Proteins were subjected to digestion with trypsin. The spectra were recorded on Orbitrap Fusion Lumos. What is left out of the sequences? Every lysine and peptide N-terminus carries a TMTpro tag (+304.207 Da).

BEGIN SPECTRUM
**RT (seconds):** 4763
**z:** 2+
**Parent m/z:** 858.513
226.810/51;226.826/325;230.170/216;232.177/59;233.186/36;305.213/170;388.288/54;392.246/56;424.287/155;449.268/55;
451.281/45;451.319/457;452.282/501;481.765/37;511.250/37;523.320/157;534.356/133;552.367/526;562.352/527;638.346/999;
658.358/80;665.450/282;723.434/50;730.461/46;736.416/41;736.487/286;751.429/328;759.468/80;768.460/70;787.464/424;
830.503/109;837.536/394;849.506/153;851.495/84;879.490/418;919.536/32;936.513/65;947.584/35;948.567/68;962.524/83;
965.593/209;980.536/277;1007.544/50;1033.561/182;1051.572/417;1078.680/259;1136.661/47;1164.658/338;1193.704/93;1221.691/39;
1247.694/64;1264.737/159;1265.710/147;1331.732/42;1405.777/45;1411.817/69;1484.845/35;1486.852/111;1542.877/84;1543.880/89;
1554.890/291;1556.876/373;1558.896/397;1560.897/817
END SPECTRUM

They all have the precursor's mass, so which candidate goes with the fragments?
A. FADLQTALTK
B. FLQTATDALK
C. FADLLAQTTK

FADLQTALTK, labeled A. Matched b and y ions: 18 for A, 4 for B and 12 for C.

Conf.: near certain
Assigned peaks:
305.21,cleaved tag
424.29,a1
451.32,y1
452.28,b1
523.32,b2
534.36,y2-H2O
552.37,y2
638.35,b3
665.45,y3
723.43,a4
736.49,y4
751.43,b4
837.54,y5
849.51,precursor-H2O(2+)
851.50,a5
879.49,b5
947.58,y6-H2O
948.57,y6-NH3
962.52,b6-H2O
965.59,y6
980.54,b6
1033.56,b7-H2O
1051.57,b7
1078.68,y7
1136.66,a8
1164.66,b8
1193.70,y8
1247.69,b9-H2O
1264.74,y9
1265.71,b9